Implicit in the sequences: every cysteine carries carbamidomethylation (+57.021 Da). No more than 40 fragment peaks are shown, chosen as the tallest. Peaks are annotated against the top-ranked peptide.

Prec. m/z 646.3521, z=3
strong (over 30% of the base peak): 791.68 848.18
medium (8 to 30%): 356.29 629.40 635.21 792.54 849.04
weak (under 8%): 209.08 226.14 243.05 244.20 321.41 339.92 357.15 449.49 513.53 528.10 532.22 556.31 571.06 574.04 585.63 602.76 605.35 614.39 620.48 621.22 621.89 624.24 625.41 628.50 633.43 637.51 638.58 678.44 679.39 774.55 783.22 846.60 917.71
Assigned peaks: 621.89 = y(10)++, 791.68 = y(13)++, 848.18 = y(14)++, 243.05 = b(2), 356.29 = b(3), 629.40 = b(11)++, 226.14 = b(2)-NH3, 678.44 = b(6)-NH3, 357.15 = b(3) 13C
Top hit: NQLPQNPHNTIYTIKR
P(correct): 90%
Alternative assignments: -
Mods: none
Calculated monoisotopic mass: 1936.0279 Da
Protein: Glucose-regulated protein 78, putative (Tb11.02.5450, Q384Q5)
Precursor neutral mass: 1936.034 Da
Order not shown by the fragments: N1-Q2, P4-N6, P7-I11, Y12-R16

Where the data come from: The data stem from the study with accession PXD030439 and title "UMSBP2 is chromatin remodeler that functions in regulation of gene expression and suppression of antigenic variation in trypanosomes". Species: Trypanosoma brucei. Recorded for this sample: material: cell lysate; treatment: affinity pull-down with TbUMSBP2 bait; extract: high-salt eluate, SDS-PAGE gel band, tryptic digest. Proteolysis: trypsin. The instrument was LTQ Orbitrap, and the fragmentation method was CID. Expect fragment mass errors of up to 0.5 m/z.